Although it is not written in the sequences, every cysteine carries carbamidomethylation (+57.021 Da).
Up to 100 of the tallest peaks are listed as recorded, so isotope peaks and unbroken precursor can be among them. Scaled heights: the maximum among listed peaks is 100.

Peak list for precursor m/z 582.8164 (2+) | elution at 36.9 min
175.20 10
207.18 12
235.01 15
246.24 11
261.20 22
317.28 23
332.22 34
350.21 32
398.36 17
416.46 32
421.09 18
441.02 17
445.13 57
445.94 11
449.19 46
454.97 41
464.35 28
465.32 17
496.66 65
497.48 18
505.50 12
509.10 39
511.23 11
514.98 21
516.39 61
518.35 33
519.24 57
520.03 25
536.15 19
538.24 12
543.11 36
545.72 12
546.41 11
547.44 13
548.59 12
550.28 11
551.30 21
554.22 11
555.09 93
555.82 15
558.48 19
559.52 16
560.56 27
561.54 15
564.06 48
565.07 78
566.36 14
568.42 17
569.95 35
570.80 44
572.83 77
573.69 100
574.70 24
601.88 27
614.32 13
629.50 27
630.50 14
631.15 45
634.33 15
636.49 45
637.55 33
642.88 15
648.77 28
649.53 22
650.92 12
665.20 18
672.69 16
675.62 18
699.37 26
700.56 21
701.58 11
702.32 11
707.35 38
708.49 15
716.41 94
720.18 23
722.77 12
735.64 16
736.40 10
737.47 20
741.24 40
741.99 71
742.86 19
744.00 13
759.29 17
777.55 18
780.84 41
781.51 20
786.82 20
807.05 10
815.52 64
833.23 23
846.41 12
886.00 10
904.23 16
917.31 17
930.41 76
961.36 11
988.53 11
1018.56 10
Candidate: AYDVSIAIAGGK
Match probability: 0.99
Lower-ranked matches: none in contention
Mods: none | Monoisotopic mass: 1163.6186 Da | Mass error: -0.3 ppm | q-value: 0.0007 | Precursor neutral mass: 1163.618 Da | Order not fixed by the main ion series: none
Interpreted peaks: a2 = 207.18; b2 = 235.01; y3 = 261.20; y4 = 332.22; b3 = 350.21; y5 = 445.13; y5 iso1 = 445.94; b4 = 449.19; y6 = 516.39; b5 = 536.15; y11++ = 547.44; precursor-H2O++ = 573.69; y7 = 629.50; y7 iso1 = 630.50; y8-NH3 = 699.37; b7-H2O = 702.32; y8 = 716.41; y9 = 815.52; y10 = 930.41; b11 = 1018.56

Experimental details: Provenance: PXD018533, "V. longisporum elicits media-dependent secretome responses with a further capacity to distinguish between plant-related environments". The sample under study is from Verticillium longisporum. Experimental condition: strain: Vl43; material: culture supernatant (exoproteome); medium: simulated xylem medium; time: 4 days in test medium after 4 days pre-culture. Enzyme: trypsin. Instrument: LTQ Orbitrap Velos, CID. Fragment m/z values are accurate only to about 0.5.